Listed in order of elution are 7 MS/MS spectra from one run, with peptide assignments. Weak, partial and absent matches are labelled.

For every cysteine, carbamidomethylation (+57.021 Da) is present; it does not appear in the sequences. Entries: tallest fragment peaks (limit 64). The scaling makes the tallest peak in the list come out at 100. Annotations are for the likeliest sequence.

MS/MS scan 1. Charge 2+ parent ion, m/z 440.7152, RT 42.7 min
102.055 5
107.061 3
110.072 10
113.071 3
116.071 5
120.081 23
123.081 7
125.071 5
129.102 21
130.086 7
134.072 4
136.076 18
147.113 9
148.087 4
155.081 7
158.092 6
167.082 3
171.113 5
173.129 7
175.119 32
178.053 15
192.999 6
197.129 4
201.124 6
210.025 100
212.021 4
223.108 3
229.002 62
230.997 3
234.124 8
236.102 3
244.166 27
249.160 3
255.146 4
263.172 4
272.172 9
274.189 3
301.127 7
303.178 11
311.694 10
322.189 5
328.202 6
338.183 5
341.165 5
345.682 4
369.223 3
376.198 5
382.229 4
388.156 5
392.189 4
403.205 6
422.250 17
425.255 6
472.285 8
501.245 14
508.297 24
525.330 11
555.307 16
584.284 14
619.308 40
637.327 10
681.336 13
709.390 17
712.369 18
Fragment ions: y1 +K (147.113); y2 +P (244.166); y4 +DL (472.285); y5 +M(+15.99) (619.308); y1-H2O (129.102); y1-NH3 (130.086); a2 (234.124); imm. F (120.081)
Potential peptides:
* NFM(+15.99)DLPK (65%)

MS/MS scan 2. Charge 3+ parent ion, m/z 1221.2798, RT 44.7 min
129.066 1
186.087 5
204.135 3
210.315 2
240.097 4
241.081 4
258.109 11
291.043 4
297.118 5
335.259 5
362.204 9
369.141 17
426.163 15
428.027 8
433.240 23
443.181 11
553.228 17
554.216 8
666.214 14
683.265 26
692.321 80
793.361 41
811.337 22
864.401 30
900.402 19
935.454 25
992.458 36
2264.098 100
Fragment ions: no ion series assigned
Potential peptides: no peptide assigned

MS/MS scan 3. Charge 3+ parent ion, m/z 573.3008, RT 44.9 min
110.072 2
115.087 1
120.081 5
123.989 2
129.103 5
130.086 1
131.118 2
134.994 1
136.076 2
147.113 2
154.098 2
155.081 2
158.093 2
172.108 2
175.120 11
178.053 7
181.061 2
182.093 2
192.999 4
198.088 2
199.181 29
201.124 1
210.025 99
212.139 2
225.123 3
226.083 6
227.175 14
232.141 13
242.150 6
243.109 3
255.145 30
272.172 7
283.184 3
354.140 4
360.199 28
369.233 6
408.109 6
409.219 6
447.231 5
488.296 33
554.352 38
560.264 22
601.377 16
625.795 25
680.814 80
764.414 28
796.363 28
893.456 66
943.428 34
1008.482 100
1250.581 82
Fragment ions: no ion series assigned
Potential peptides: no reliable match

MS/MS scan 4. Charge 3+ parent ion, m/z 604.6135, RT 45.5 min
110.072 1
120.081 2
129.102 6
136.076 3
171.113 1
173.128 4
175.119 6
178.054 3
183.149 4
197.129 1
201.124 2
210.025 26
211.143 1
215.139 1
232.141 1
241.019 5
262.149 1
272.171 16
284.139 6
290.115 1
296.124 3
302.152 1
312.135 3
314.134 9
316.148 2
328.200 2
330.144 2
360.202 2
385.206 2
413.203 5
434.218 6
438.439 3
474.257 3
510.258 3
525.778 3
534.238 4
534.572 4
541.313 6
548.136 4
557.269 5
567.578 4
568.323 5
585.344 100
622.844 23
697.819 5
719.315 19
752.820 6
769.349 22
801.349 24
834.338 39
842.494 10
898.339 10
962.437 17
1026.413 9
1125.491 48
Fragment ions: y1 +R (175.119); y3 +CV (434.218); y7 (898.339); y12^2+ (752.820); y13^2+ +P (801.349); y13^3+ (534.572); b2 +LP (211.143); y6-CH4SO (719.315); y7-CH4SO (834.338); y8-CH4SO (962.437); y9-CH4SO (1125.491); y13-CH4SO^2+ (769.349); a2 (183.149); imm. Y (136.076)
Potential peptides:
* LPPSEVYKDSM(+15.99)DCVR (60%)

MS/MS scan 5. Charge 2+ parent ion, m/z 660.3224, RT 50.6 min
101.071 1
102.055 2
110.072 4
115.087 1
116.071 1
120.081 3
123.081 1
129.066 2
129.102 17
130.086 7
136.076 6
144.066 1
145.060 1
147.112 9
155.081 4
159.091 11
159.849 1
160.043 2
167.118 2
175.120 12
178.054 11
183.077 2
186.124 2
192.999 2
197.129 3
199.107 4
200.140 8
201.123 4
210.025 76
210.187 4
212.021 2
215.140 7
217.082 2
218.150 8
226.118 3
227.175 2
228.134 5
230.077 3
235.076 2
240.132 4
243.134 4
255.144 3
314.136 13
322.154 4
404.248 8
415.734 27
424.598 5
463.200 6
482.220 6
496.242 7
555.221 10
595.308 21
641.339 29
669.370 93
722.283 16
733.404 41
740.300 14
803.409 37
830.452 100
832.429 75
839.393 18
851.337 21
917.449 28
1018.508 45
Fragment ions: no ion series assigned
Potential peptides: unknown

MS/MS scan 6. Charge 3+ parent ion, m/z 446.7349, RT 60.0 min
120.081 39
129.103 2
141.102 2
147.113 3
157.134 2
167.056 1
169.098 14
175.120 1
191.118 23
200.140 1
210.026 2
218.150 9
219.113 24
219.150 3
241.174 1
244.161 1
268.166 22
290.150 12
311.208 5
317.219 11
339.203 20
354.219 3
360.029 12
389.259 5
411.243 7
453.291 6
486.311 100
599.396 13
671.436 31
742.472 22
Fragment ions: no ion series assigned
Potential peptides: no reliable match

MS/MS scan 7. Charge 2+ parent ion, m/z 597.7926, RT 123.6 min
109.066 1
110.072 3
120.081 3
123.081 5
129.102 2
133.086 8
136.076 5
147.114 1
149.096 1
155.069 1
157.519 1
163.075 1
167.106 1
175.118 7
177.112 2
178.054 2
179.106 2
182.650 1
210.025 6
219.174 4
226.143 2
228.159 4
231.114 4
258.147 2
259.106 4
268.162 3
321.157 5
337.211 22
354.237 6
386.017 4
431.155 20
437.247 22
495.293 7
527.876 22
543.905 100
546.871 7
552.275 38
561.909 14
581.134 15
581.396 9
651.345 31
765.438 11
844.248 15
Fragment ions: no ion series assigned
Potential peptides: no reliable match

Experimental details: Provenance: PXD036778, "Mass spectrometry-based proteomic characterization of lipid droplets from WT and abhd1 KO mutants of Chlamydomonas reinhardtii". Species of origin: Chlamydomonas reinhardtii. The sample: material: isolated lipid droplets; treatment: nitrogen starvation; genotype: wild type. Proteolytic enzyme: trypsin. The experiment used Q Exactive HF as its mass spectrometer.